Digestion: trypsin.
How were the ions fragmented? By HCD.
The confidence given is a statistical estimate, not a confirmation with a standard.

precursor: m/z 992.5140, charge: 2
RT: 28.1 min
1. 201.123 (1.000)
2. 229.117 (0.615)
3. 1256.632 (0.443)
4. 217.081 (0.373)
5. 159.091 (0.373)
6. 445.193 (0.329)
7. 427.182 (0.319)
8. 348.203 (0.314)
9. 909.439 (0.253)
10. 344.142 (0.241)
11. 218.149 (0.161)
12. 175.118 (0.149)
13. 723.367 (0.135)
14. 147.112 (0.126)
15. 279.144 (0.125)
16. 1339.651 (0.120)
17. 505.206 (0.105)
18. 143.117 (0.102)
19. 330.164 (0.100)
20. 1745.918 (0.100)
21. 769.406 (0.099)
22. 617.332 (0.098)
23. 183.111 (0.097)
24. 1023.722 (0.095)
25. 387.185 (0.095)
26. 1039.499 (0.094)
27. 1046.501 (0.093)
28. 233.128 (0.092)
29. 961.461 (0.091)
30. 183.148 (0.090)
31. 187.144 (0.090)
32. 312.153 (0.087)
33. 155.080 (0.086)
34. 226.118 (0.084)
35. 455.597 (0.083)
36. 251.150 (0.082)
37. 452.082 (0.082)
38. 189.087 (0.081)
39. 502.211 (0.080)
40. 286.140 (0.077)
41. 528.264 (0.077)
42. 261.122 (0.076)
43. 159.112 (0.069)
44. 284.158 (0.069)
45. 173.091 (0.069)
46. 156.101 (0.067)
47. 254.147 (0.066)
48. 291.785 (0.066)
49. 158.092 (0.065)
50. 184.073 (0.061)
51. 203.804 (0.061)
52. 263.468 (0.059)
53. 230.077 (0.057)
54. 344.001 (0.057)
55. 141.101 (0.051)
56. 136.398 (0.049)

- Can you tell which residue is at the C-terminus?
  Lysine, K.

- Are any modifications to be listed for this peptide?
  Nope.

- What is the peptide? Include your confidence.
  DIDTIGIPIHWGYEGVAK
How sure: almost certain, 99%

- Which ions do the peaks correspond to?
  147.112 [y1] | 159.091 [imm(W)] | 189.087 [int. DT-CO] | 201.123 [a2] | 217.081 [int. DT] | 218.149 [y2] | 229.117 [b2] | 251.150 [int. IH] | 286.140 [int. EGV] | 312.153 [int. IDT-H2O] | 330.164 [int. IDT] | 344.142 [b3] | 348.203 [int. PIH] | 387.185 [int. DTIG] | 427.182 [b4-H2O] | 445.193 [b4] | 723.367 [y7] | 909.439 [y8] | 1046.501 [y9] | 1256.632 [y11]

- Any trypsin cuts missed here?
  Count: 0.

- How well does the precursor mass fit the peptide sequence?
  Computed m/z 992.5124, giving +1.6 ppm error.